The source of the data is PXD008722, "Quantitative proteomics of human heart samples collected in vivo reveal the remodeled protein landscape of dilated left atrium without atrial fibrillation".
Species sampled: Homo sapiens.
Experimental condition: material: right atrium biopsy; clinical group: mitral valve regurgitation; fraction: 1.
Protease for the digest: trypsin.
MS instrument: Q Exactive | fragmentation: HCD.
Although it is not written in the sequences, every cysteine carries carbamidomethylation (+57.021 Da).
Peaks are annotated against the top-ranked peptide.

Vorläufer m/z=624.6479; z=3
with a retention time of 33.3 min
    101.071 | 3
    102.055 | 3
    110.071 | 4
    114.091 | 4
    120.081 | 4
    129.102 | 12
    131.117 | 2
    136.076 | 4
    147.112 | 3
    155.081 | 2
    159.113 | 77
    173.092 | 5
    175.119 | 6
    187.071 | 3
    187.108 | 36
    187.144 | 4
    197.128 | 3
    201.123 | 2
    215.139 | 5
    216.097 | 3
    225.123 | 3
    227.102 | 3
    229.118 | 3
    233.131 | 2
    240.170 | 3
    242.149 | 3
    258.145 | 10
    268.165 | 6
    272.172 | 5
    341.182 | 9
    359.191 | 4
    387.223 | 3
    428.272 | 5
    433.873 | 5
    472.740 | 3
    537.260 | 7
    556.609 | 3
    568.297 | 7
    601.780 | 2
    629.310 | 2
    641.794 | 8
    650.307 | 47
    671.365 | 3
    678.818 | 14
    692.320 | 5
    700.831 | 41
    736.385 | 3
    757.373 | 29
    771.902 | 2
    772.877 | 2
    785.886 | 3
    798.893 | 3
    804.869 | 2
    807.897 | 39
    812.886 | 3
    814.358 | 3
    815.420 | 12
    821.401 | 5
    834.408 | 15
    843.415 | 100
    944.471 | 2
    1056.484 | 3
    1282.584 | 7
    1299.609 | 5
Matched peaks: [(843.42, "y14++"), (159.11, "a2"), (650.31, "y10++"), (700.83, "y11++"), (807.90, "y13++"), (187.11, "b2"), (757.37, "y12++"), (834.41, "y14-H2O++"), (258.15, "b3"), (341.18, "b4-H2O"), (641.79, "y10-NH3++"), (537.26, "y8++"), (1282.58, "y10-NH3"), (175.12, "y1"), (1299.61, "y10"), (428.27, "y3"), (272.17, "y2"), (215.14, "int. TI"), (173.09, "int. AT"), (692.32, "y11-NH3++"), (187.14, "int. TI-CO"), (359.19, "b4"), (472.74, "y7++"), (387.22, "int. ATIT"), (798.89, "y13-H2O++"), (227.10, "int. PE"), (197.13, "int. TI-H2O"), (102.06, "Imm-E"), (1056.48, "y8-NH3"), (814.36, "y6-NH3"), (155.08, "int. AT-H2O"), (601.78, "y9++"), (944.47, "y7")]
Putative peptide: SVATITPEELNCERPR, probability 99%
Chemical formula: C77H130N24O28S
Mass error: +0.6 ppm
Explained intensity: 79%
Bonds covered: 11 of 15
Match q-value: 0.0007
Protein match: Peroxidasin homolog (PXDN, Q92626)
Location: 232-247